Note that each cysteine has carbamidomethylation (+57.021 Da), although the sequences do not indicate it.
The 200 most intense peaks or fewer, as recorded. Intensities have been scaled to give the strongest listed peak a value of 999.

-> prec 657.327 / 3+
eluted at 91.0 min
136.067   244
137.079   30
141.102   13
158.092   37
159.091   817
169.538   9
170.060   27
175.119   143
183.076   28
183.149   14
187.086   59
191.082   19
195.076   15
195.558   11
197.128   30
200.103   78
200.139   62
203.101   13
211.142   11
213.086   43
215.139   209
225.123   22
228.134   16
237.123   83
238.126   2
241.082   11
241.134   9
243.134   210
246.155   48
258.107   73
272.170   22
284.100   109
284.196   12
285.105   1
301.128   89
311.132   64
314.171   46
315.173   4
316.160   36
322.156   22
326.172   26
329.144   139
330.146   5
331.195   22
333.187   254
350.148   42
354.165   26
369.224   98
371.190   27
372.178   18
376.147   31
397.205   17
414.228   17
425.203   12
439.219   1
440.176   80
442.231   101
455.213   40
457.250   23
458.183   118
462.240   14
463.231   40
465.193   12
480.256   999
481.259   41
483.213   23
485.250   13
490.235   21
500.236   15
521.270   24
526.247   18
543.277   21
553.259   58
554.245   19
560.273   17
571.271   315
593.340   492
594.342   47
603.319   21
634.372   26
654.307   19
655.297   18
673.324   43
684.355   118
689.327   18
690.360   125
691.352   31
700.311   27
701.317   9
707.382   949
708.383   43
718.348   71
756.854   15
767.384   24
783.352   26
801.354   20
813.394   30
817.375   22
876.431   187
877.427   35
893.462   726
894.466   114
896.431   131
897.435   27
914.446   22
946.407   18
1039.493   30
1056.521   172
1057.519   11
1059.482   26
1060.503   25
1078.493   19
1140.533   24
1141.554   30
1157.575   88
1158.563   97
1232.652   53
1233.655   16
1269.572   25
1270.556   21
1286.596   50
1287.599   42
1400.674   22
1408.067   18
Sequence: IEAQEIETYWNIFSAR
Confidence: confident, 99%
Chemical formula: C90H132N22O28 | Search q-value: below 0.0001 | Protein's organism: Sordaria macrospora | Observed mass: 1968.959 Da
Peak assignments:
158.092 y(1)-NH3+
159.091 W immonium
175.119 y(1)+
200.103 internal AQ
200.139 internal NI-CO
215.139 a(2)+
225.123 b(2)-H2O+
228.134 internal NI
243.134 b(2)+
246.155 y(2)+
258.107 internal QE
301.128 internal WN
311.132 internal EAQ-H2O
314.171 b(3)+
315.173 b(3)+ M+1
316.160 y(3)-NH3+
322.156 internal YW-CO
329.144 internal EAQ
330.146 internal EAQ M+1
333.187 y(3)+
350.148 internal YW
354.165 internal EIE-H2O
371.190 internal QEI
372.178 internal EIE
425.203 b(4)-NH3+
442.231 b(4)+
463.231 y(4)-NH3+
480.256 y(4)+
481.259 y(4)+ M+1
500.236 internal QEIE
543.277 a(5)+
553.259 b(5)-H2O+
554.245 b(5)-NH3+
571.271 b(5)+
593.340 y(5)+
594.342 y(5)+ M+1
684.355 b(6)+
690.360 y(6)-NH3+
691.352 y(11)-H2O++
707.382 y(6)+
708.383 y(6)+ M+1
813.394 b(7)+
876.431 y(7)-NH3+
877.427 y(7)-NH3+ M+1
893.462 y(7)+
894.466 y(7)+ M+1
896.431 b(8)-H2O+
897.435 b(8)-H2O+ M+1
914.446 b(8)+
1039.493 y(8)-NH3+
1056.521 y(8)+
1057.519 y(8)+ M+1
1157.575 y(9)+

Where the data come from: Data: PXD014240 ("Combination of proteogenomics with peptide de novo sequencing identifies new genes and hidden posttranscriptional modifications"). Sample origin: Sordaria macrospora. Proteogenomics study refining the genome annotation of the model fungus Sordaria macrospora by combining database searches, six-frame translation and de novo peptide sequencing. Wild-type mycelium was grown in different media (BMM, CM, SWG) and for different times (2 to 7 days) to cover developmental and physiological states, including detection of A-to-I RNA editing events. Conditions of this sample: strain: R19027 (wild type); genotype: wild type; genome: PRJNA391581; material: mycelium; time: 7 days; medium: BMM liquid medium; method: trypsin digestion, pH 8. Protein cleavage by trypsin.